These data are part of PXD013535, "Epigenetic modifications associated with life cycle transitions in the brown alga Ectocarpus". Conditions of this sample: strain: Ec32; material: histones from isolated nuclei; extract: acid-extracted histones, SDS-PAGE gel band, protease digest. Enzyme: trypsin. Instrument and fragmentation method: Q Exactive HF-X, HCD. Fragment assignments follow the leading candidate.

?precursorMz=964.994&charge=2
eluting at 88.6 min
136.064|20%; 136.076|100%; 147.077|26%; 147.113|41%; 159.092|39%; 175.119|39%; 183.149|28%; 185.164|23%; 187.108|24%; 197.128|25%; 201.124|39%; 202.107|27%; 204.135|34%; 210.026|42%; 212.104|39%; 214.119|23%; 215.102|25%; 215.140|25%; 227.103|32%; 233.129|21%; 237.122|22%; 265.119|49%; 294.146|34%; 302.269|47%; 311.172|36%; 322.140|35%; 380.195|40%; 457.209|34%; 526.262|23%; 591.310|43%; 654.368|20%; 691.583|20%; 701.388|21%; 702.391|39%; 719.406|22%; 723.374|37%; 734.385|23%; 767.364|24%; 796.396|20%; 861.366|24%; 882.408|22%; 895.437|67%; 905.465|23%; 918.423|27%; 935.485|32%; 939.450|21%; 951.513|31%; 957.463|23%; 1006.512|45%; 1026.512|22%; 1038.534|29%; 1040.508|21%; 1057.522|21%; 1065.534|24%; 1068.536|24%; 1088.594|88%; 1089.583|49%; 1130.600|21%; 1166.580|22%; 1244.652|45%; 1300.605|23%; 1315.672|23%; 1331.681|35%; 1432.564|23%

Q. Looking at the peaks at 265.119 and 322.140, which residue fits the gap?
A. The two peaks differ by 57.021; this matches glycine (G), residue mass 57.021.

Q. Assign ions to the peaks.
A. 147.077 (y1), 294.146 (y2), 591.310 (y5), 719.406 (y6), 1244.652 (y10), 1331.681 (y11), 265.119 (b2), 322.140 (b3), 701.388 (y6-18), 702.391 (y6-17), 1130.600 (y9-17), 905.465 (y15-18^2), 237.122 (a2), 526.262 (internal PELW), 136.076 (immonium Y), 159.092 (immonium W)

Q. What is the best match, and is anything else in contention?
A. TYGYLSPELWKPTVFQ
Probability correct: 99%

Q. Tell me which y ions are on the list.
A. y1, y2, y5, y6, y10 and y11.

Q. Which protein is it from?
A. Small ribosomal subunit protein uS5 (Esi_0345_0012, D7FYI4), residues 244 to 259.

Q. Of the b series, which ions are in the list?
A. b2 and b3.